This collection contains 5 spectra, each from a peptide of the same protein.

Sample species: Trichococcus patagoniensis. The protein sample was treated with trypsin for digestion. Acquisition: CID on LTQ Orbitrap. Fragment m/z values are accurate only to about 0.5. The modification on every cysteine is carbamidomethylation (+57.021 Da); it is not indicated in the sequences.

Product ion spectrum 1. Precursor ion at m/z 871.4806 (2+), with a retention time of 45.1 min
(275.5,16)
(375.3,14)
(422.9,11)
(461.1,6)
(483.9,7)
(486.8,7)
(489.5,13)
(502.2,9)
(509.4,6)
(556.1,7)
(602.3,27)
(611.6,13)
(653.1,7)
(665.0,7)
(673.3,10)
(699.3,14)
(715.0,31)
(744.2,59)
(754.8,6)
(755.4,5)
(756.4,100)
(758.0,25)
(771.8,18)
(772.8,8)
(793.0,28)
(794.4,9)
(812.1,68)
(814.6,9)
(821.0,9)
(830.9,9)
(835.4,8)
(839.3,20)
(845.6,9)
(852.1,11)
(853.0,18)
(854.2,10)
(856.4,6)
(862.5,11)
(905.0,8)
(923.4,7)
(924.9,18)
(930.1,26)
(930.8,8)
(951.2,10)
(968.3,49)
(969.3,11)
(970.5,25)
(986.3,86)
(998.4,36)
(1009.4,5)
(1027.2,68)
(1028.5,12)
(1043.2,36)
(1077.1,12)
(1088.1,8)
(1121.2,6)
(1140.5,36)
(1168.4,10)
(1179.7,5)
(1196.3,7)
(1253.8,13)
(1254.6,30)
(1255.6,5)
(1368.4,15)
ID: IM[Oxidation]NINLGTLPIGQWR [0.99]
Explained peaks: 756.4: y6 | 986.3: b9 | 1027.2: y9 | 968.3: b9-H2O | 1140.5: y10 | 715.0: b6 | 1254.6: y11 | 602.3: b5 | 970.5: y8 | 375.3: b3 | 1253.8: b12 | 969.3: b9-H2O isotope | 862.5: precursor-H2O 2+ | 856.4: b8-NH3 | 1009.4: y9-H2O | 755.4: b7-NH3 | 1255.6: y11 isotope | 1179.7: b11-NH3

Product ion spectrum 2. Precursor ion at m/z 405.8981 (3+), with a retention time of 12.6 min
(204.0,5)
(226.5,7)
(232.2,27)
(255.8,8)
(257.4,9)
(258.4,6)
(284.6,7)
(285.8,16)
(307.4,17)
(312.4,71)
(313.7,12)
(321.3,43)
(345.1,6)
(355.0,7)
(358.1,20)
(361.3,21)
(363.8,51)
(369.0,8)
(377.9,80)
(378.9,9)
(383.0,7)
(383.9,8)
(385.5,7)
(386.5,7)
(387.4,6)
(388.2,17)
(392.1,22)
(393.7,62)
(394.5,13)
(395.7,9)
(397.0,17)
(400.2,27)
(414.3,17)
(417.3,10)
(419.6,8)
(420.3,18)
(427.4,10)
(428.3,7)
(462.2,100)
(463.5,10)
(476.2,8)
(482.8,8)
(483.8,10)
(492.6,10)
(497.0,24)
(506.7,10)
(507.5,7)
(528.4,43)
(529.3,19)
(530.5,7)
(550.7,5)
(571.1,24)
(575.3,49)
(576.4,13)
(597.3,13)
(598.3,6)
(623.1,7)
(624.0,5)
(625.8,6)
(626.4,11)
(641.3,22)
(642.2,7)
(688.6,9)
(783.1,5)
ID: RGADKLITEGR [0.99]
Explained peaks: 462.2: y4 | 377.9: b7 2+ | 312.4: b6-H2O 2+ | 575.3: y5 | 528.4: b5 | 321.3: b6 2+ | 232.2: y2 | 641.3: b6 | 361.3: y3 | 529.3: b5 isotope | 576.4: y5 isotope | 483.8: b9-H2O 2+ | 688.6: y6 | 642.2: b6 isotope

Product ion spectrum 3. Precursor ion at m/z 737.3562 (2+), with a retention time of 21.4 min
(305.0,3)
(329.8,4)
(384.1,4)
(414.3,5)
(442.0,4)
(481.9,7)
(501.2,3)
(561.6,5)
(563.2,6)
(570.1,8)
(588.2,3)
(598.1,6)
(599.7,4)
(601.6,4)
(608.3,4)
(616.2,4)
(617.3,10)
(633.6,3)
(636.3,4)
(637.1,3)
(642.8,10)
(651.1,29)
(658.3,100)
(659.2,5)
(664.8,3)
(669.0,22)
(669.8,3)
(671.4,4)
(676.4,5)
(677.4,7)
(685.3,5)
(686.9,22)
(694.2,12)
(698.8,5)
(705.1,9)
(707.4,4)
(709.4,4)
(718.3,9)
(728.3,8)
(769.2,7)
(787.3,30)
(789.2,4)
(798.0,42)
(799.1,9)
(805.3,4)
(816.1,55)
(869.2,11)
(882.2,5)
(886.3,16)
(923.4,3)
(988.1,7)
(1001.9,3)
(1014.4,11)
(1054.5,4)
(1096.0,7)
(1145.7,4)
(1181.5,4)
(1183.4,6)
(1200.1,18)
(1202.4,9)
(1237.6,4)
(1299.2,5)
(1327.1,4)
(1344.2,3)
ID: ATVGMQVEPGDDVR [0.99]
Explained peaks: 658.3: y6 | 816.1: b8 | 798.0: b8-H2O | 787.3: y7 | 651.1: y12 2+ | 686.9: b7 | 669.0: b7-H2O | 1200.1: b12 | 886.3: y8 | 1014.4: y9 | 869.2: y8-NH3 | 1202.4: y11 | 799.1: b8-H2O isotope | 570.1: b6-H2O | 728.3: precursor-H2O 2+ | 769.2: y7-H2O | 1183.4: b12-NH3 | 601.6: y11 2+ | 442.0: b5-H2O | 669.8: b7-H2O isotope | 588.2: b6

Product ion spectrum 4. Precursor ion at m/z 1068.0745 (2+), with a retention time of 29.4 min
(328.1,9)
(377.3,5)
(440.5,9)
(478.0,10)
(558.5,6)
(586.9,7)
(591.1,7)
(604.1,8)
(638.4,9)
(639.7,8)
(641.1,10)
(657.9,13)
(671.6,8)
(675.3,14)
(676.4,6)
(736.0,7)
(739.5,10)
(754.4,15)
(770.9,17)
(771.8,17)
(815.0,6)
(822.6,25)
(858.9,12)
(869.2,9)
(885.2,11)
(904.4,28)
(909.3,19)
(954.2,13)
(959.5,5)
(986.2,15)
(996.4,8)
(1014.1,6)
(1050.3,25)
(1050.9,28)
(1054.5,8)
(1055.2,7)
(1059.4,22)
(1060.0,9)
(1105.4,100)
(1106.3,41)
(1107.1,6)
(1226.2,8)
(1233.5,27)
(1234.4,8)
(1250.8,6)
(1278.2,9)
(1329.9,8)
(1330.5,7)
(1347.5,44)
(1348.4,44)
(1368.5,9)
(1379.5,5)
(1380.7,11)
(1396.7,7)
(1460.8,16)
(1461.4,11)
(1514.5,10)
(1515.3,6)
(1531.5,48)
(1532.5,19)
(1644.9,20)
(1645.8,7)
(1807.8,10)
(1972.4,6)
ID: NNVYIALNKPVGITCTTEK [0.90]
Explained peaks: 1105.4: y10 | 1531.5: y14 | 1347.5: y12 | 1348.4: y12 isotope | 1106.3: y10 isotope | 904.4: y16 2+ | 1233.5: y11 | 1644.9: y15 | 1532.5: y14 isotope | 909.3: y8 | 1460.8: y13 | 675.3: b6 | 954.2: y17 2+ | 885.2: b8-NH3 | 478.0: y4 | 1807.8: y16 | 739.5: y6 | 328.1: b3 | 638.4: y5 | 604.1: b5 | 1234.4: y11 isotope | 1396.7: b13 | 586.9: b5-NH3 | 1645.8: y15 isotope | 1330.5: y12-NH3 | 676.4: b6 isotope | 377.3: y3 | 1379.5: b13-NH3

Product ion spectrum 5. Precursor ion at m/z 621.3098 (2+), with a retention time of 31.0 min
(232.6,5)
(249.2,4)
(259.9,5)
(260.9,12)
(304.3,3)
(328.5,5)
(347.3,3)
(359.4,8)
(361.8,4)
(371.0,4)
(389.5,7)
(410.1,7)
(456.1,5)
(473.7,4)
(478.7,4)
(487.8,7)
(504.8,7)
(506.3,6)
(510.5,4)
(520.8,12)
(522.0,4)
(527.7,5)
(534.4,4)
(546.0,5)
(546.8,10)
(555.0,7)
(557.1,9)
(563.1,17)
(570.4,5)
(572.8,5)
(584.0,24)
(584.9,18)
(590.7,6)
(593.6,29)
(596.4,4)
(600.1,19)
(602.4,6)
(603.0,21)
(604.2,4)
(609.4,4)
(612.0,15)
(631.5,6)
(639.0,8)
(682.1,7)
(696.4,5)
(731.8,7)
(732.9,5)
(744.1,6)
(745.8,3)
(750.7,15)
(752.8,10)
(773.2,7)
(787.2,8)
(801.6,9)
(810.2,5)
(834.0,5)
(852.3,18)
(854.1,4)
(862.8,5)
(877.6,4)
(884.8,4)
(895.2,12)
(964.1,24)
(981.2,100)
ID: LFEDLNYEAK [0.90]
Explained peaks: 981.2: y8 | 600.1: b5-H2O | 852.3: y7 | 612.0: precursor-H2O 2+ | 260.9: b2 | 895.2: b7

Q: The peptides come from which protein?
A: Pseudouridine synthase (C8U37_11830, A0A2T5IEI8).

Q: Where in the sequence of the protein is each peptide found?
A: RGADKLITEGR (16-26), ATVGMQVEPGDDVR (34-47), NNVYIALNKPVGITCTTEK (58-76), IMNINLGTLPIGQWR (200-214), LFEDLNYEAK (224-233).

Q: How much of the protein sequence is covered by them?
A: A total of 69 of 235 residues (29%).